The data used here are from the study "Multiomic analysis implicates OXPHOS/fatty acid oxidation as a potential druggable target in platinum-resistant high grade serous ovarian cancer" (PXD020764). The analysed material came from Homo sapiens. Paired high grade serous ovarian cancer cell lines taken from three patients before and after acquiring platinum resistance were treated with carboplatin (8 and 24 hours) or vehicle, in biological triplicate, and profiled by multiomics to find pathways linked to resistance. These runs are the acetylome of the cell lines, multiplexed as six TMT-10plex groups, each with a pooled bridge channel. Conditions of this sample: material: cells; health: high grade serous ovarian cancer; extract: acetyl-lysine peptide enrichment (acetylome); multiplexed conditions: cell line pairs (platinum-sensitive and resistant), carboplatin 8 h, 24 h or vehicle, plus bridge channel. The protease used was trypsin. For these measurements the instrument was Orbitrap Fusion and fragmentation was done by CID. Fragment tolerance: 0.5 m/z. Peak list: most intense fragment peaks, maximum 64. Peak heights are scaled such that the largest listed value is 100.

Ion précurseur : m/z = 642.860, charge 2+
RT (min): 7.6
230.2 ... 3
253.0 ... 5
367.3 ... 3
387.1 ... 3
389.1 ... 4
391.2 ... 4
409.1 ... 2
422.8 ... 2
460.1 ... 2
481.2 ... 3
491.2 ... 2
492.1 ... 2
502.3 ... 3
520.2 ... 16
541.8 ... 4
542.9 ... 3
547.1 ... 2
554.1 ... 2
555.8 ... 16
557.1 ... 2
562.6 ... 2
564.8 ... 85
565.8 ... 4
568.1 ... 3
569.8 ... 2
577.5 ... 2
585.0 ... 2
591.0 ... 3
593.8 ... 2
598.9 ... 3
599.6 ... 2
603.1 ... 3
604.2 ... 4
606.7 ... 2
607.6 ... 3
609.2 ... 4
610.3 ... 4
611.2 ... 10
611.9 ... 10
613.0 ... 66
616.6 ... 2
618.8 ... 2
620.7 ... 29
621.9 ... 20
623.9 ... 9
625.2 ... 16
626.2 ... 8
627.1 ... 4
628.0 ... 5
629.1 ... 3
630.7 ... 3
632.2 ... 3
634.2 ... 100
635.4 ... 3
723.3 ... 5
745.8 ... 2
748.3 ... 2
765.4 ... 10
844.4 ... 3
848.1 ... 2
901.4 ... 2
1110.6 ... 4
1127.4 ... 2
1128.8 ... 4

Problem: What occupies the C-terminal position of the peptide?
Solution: Arginine, R.

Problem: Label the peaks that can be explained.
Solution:
634.2,prec-H2O^2
520.2,y4
555.8,b7^2
765.4,b4
1110.6,b7
609.2,b3
481.2,b2
367.3,b1
502.3,y4-H2O
844.4,b5-H2O
748.3,b4-NH3
901.4,y7-NH3

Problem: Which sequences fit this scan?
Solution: (tmt)-HNQRPTFR
How sure: 99%

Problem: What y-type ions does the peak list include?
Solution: y4.

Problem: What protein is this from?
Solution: Filamin-A (FLNA, P21333), residues 93 to 100.

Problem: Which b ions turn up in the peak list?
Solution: b1, b2, b3, b4 and b7.

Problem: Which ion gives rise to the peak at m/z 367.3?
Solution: m/z 367.3 is labelled b1, which refers to the first residue (H), charge 1+.